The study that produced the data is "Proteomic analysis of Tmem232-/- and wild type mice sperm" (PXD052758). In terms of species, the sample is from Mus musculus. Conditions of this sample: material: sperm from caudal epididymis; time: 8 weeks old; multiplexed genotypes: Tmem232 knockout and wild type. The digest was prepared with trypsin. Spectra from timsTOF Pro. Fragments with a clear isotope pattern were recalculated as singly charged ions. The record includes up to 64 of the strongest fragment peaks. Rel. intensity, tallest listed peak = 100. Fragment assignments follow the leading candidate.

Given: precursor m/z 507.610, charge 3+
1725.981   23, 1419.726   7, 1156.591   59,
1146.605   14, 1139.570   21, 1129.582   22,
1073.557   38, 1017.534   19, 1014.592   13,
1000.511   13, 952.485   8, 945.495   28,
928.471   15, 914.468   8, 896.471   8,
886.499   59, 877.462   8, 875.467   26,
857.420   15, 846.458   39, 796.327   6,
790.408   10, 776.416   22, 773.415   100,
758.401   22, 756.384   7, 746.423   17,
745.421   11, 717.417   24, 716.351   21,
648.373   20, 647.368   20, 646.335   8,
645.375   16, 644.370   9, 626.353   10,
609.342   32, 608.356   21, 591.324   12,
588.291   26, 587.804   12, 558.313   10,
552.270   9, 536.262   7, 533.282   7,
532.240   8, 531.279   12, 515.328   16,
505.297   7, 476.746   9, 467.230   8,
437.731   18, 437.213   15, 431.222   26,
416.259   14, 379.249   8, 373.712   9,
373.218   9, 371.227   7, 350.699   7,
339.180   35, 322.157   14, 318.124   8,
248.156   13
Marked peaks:
y2 +TK	248.156
y5 +GTV	505.297
y7 +AA	647.368
y8 +E[-18.0106]	758.401
y10 +GH	952.485
y10++	476.746
y11++ +L	533.282
b8++	437.731
b9 +A	945.495
b11 +AG	1073.557
b12++ +T	587.804
y9-H2O	877.462
b3-H2O	339.180
b6-H2O	608.356
b6-NH3	609.342
b7-H2O	745.421
b7-H2O++	373.218
b8-NH3	857.420
b9-NH3	928.471
b12-H2O	1156.591
Suggested sequence: KPMVLGHE[-18.0106]AAGTVTK
Confidence in the match: 0.25
Other possibilities: none close